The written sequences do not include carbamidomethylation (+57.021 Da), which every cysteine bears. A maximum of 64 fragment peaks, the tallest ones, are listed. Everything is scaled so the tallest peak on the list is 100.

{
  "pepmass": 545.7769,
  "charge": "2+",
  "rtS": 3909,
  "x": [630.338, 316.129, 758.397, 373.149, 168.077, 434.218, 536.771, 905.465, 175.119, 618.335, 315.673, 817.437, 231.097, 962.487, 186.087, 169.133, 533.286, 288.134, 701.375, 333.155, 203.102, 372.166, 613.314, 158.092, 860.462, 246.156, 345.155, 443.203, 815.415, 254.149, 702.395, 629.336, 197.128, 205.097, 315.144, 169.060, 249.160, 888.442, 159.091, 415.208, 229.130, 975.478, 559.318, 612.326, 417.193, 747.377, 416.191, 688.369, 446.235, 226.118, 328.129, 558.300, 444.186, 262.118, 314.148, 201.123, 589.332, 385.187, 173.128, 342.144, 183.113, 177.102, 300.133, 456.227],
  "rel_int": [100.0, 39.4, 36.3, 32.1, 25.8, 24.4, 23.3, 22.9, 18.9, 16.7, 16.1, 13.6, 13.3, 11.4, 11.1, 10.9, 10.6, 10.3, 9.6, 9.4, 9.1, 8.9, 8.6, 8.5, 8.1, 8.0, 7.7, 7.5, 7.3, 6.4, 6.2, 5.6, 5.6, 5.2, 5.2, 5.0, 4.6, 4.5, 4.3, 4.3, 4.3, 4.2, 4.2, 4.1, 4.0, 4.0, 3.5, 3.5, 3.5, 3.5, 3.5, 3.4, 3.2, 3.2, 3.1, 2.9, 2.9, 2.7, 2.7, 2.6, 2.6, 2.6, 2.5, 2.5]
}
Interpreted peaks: 158.092 [a2], 168.077 [b2-H2O], 169.060 [b2-NH3], 169.133 [int(PV-CO)], 175.119 [y1], 177.102 [int(GF-CO)], 186.087 [b2], 197.128 [int(PV)], 205.097 [int(GF)], 226.118 [int(GAP)], 229.130 [y2-NH3], 246.156 [y2], 254.149 [int(PVG)], 262.118 [int(GFG)], 315.144 [b3-H2O], 315.673 [y6^2], 316.129 [b3-NH3], 333.155 [b3], 372.166 [b4-H2O], 373.149 [b4-NH3], 385.187 [int(PVGM)], 417.193 [y4-NH3], 434.218 [y4], 443.203 [b5-H2O], 444.186 [b5-NH3], 456.227 [int(PVGMA)], 533.286 [y5], 536.771 [parent-H2O^2], 613.314 [y6-NH3], 630.338 [y6], 701.375 [y7], 758.397 [y8], 888.442 [y9-NH3], 905.465 [y9], 962.487 [y10]
Leading candidate: QGFGAPVGMAR
ID confidence: 99%
Mods: none
Formula: C47H75N15O13S
Theoretical neutral mass: 1089.5389 Da
Matched intensity: 75%
Bond coverage: 9 of 10
Protein match: Peptidoglycan binding-like domain-containing protein (SPO2746, Q5LPV3)
Residues: 366-376

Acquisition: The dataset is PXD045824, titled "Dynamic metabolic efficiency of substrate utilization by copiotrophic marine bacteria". The study's record names Alteromonas macleodii and Ruegeria pomeroyi DSS-3. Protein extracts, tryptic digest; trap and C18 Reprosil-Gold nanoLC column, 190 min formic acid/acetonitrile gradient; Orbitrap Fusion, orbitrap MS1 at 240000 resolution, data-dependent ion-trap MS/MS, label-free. Experimental condition: strain: DSS-3; material: cells; medium: glucose + acetate. Proteins were digested with trypsin. Source instrument: Orbitrap Fusion.